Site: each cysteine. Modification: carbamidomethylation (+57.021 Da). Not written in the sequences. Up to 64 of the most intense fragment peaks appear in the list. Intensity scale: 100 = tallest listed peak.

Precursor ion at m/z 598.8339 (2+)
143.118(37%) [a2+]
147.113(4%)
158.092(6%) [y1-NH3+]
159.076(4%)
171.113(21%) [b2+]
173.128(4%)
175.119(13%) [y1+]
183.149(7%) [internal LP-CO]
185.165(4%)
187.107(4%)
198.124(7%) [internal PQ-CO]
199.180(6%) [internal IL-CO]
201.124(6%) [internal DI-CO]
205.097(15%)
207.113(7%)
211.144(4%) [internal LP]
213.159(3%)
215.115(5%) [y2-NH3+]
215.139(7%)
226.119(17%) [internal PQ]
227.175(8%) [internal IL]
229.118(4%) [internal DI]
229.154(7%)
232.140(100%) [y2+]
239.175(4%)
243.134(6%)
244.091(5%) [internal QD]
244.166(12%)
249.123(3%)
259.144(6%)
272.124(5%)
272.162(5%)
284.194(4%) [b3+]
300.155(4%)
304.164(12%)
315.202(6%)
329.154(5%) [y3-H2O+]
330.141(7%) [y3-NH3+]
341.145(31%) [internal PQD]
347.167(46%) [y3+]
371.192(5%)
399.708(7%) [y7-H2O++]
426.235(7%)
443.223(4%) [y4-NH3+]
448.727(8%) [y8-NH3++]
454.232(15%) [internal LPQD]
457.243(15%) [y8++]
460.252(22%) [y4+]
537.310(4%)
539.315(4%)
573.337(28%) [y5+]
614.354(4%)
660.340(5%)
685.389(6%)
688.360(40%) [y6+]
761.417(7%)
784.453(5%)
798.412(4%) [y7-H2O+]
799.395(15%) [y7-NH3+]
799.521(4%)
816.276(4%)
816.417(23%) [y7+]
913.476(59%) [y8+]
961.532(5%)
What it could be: {"GILPQDIIN[Deamidated]GR": 0.99}
Calculated monoisotopic mass: 1195.6561 Da
Precursor mass error: -2.4 ppm
Protein: Xanthine phosphoribosyltransferase 1 (MMYC01_209652, A0A175VQH6)
Protein positions: 161-171
Residues the ladder does not order: G1-I2

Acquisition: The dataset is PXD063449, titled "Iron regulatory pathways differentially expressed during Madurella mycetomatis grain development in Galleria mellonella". The sample analysed here came from Madurella mycetomatis. Conditions of this sample: strain: MM55; material: mycelia; treatment: iron limitation; time: 7 days; medium: iron-deplete yeast nitrogen base with glucose and glutamine, pH 6.5; extract: SDS lysate, FASP tryptic digest. The proteins underwent trypsin digestion. Instrument = Q Exactive; fragmentation = HCD.